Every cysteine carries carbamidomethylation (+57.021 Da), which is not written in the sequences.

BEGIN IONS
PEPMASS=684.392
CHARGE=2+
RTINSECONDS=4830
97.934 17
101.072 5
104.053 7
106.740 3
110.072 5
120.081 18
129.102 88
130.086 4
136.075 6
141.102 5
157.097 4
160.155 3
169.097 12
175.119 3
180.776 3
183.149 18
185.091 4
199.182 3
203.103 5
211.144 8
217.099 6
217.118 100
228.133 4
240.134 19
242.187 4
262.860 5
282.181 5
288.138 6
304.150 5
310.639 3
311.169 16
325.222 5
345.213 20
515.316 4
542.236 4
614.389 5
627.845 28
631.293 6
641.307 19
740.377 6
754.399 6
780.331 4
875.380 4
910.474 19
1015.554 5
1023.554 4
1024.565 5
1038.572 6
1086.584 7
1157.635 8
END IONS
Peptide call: IPAAACGIVGLKPT, probability 99%
PTMs: only the fixed ones | Chemical formula: C61H106N16O17S | Matched intensity: 73% | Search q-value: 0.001 | Precursor neutral mass: 1366.769 Da | Peptide ends: one end was not made by the enzyme | Order taken from the database: A5-G7, P13-T14
Peaks accounted for: internal VG-28 129.102, internal PA-28 141.102, internal VG 157.097, internal PA 169.097, a2 183.149, b2 211.144, y2 217.118, internal PAA 240.134, internal LK 242.187, b3 282.181, internal PAAA 311.169, y3 345.213, y5 515.316, y6 614.389, y13^2+ 627.845, b7 641.307, b8 754.399, b10 910.474, y10 1015.554, b11 1023.554, b11 isotope 1024.565, y11 1086.584, y12 1157.635

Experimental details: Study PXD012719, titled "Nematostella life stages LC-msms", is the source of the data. Source organism: Nematostella vectensis. Proteolytic enzyme: trypsin. The mass spectrometer used was Q Exactive, with HCD as the fragmentation method.